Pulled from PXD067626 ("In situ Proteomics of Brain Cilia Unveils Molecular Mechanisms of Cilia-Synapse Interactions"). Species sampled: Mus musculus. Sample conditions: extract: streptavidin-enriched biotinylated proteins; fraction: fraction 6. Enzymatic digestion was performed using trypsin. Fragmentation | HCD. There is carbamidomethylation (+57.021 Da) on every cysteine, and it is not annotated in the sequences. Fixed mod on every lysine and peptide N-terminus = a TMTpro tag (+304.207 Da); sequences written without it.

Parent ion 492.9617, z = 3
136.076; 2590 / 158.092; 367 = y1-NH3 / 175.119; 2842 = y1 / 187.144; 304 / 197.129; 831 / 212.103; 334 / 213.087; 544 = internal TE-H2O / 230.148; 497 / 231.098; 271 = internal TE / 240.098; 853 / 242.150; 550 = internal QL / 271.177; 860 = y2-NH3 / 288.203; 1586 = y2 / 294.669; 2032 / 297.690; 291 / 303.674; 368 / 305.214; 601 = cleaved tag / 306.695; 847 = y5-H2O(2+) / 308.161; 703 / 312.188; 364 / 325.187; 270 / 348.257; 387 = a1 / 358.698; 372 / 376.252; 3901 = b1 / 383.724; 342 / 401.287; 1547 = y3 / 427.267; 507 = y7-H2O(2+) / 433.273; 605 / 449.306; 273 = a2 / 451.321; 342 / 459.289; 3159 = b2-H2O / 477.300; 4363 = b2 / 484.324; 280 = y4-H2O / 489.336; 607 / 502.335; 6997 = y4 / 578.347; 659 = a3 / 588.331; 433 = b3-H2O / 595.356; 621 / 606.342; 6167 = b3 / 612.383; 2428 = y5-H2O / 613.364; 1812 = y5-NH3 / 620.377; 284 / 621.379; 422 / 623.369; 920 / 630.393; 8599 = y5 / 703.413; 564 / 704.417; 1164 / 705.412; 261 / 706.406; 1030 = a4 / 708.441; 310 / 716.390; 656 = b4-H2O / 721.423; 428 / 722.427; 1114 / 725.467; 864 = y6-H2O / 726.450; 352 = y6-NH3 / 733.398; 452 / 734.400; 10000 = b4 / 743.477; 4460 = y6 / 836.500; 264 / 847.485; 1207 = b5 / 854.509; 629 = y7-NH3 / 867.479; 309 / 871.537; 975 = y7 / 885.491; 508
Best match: ATEQLQTILR
Confidence: 0.99
Other candidates: none in contention
Formula: C58[13C]7H114N16[15N]2O20 | Theoretical neutral mass: 1475.8632 Da | Mass error: +0.0 ppm | Matched intensity: 78% | Bonds covered: 9 of 9 | From protein: Importin-4 (Ipo4, Q8VI75) | Position in protein: 24-33 | Taxon: Mus musculus | Order not fixed by the main ion series: none